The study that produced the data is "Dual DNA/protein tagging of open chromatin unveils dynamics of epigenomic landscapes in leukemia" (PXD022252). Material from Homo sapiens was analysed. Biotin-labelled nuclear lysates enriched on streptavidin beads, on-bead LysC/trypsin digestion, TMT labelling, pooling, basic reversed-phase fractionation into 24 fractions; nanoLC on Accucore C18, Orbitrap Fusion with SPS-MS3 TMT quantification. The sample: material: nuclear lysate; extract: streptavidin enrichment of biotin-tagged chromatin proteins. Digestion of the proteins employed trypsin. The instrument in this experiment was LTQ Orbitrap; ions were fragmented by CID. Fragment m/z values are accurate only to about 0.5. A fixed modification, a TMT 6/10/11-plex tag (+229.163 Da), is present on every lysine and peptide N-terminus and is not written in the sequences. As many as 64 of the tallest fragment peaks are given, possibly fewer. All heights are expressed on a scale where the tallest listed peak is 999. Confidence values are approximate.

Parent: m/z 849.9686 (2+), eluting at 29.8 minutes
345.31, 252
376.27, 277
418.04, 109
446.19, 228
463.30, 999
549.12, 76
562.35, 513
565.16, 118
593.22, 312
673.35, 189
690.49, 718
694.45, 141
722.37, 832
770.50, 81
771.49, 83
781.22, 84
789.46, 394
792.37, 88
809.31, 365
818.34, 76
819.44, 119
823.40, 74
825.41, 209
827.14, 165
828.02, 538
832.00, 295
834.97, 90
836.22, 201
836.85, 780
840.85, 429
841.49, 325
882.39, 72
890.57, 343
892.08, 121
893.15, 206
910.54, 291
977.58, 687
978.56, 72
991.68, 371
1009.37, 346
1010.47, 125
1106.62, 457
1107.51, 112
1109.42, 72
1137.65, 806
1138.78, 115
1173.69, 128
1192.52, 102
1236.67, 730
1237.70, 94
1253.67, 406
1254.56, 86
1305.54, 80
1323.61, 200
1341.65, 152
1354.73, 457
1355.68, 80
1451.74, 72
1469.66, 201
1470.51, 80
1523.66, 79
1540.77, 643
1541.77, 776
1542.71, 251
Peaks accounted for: b1 (345.31) | y1 (376.27) | b2 (446.19) | y2 (463.30) | y3 (562.35) | b3 (593.22) | y4-17 (673.35) | y4 (690.49) | a4 (694.45) | b4 (722.37) | y5-18 (771.49) | y5 (789.46) | b5 (809.31) | prec-18^2 (840.85) | a6 (882.39) | y6 (890.57) | b6 (910.54) | y7 (977.58) | y7 M+1 (978.56) | b7 (1009.37) | b7 M+1 (1010.47) | y8 (1106.62) | y8 M+1 (1107.51) | a8 (1109.42) | b8 (1137.65) | b8 M+1 (1138.78) | b9 (1236.67) | b9 M+1 (1237.70) | y9 (1253.67) | y9 M+1 (1254.56) | b10 (1323.61) | y10 (1354.73) | y10 M+1 (1355.68)
Sequences that fit:
* DTFESTVQVSK (confidence 0.99)
Precursor mass error: -0.9 ppm
Taxon: Homo sapiens